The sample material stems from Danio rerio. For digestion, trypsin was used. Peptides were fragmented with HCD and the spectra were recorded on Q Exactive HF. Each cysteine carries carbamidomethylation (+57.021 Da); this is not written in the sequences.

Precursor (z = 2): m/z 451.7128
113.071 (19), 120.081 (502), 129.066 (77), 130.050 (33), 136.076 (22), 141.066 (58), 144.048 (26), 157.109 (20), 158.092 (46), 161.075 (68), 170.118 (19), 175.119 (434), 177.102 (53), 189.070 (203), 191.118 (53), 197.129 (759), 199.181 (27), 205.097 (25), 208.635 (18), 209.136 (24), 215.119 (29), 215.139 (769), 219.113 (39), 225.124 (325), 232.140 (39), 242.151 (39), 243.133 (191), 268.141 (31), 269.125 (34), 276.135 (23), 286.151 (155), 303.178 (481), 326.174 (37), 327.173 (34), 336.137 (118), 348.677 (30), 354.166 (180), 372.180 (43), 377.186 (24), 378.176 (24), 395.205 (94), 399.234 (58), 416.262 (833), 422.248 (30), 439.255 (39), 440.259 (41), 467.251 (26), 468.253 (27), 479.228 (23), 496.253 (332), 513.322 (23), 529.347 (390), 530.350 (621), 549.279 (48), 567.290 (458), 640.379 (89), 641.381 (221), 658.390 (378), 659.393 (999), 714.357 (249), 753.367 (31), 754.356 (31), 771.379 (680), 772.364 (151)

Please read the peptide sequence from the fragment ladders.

Converting the precursor at m/z 451.7128 (2+) to neutral mass gives 901.411 Da.

y series | from C-terminus | start H2O + H+ (19.018):
y1 175.119: +156.101 = R
y2 232.140: +57.021 = G
y3 395.205: +163.065 = Y
y4 496.253: +101.048 = T
y5 567.290: +71.037 = A
y6 714.357: +147.067 = F
y7 771.379: +57.022 = G
Between the last y ion and the whole peptide (MH+): 131.04 = M

Series: b; read from: N-terminus; start: a proton (1.007):
b2 189.070: +188.063 = possibly G + M, or S + T
b3 336.137: +147.067 = F

The spectrum matches MGFATYGR, whose calculated mass is 901.412 Da.

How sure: 99%
Peak identities:
ion	m/z
y(7)	771.379
imm(F)	120.081
y(5)	567.290
y(1)	175.119
y(4)	496.253
y(6)	714.357
b(2)	189.070
b(3)	336.137
y(3)	395.205
a(2)	161.075
y(5)-18	549.279
y(1)-17	158.092
y(2)	232.140
y(7)-18	753.367
y(7)-17	754.356
y(6)-18(2+)	348.677
y(3)-17	378.176
y(7)-18(2+)	377.186
y(4)-17	479.228
int(GFA)	276.135
imm(Y)	136.076
y(1)-18	157.109